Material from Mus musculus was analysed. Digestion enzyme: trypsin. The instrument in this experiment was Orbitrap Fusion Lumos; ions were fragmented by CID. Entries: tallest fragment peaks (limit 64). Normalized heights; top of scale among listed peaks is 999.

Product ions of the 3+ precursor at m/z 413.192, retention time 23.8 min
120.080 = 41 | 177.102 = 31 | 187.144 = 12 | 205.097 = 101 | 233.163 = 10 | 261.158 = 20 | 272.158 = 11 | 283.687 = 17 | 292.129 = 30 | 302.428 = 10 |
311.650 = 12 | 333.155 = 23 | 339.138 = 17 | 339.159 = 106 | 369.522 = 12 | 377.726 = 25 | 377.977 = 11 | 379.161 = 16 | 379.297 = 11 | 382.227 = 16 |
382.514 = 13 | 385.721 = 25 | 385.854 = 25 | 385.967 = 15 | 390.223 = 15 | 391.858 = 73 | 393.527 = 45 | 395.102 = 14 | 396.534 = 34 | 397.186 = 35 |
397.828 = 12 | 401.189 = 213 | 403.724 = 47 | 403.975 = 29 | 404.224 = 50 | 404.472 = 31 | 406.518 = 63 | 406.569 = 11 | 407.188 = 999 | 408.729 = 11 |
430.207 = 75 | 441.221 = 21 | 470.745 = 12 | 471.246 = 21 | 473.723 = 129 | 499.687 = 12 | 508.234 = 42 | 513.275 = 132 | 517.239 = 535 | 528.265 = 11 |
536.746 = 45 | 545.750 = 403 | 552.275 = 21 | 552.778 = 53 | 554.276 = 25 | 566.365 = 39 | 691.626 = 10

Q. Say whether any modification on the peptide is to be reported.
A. Yep: oxidation on M6.

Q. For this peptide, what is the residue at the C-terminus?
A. R = arginine.

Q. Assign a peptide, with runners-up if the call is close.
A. FGSSGM[+15.9949]TLHER
Reliability: confident, 98%

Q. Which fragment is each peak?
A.
407.188: precursor-H2O^3
517.239: y9^2
545.750: y10^2
473.723: y8^2
205.097: b2
430.207: y7^2
391.858: precursor-CH4SO^3
536.746: y10-H2O^2
508.234: y9-H2O^2
120.080: imm F
177.102: a2
292.129: b3
441.221: y3
379.161: b4